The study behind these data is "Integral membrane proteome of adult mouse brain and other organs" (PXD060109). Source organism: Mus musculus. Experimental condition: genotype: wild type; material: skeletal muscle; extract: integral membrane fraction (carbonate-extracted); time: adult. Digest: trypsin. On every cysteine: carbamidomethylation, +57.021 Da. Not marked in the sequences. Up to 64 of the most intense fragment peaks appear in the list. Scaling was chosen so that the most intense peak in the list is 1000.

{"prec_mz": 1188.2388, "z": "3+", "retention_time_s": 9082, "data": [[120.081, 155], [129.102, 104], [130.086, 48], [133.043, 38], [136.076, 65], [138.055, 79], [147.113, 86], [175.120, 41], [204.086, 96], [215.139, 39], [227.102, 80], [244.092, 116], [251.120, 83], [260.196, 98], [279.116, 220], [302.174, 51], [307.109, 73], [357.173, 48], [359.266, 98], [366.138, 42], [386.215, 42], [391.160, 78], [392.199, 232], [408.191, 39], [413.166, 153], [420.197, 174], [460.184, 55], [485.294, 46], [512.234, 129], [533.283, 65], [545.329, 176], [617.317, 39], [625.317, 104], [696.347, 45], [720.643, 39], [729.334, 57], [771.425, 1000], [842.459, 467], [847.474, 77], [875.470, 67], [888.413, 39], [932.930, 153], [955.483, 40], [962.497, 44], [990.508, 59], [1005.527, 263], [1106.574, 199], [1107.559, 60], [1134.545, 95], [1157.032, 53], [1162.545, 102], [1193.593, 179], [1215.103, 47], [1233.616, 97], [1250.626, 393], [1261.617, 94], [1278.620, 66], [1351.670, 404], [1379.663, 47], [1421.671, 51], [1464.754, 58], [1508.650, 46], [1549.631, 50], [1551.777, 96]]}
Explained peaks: none made
Top candidate: no peptide assigned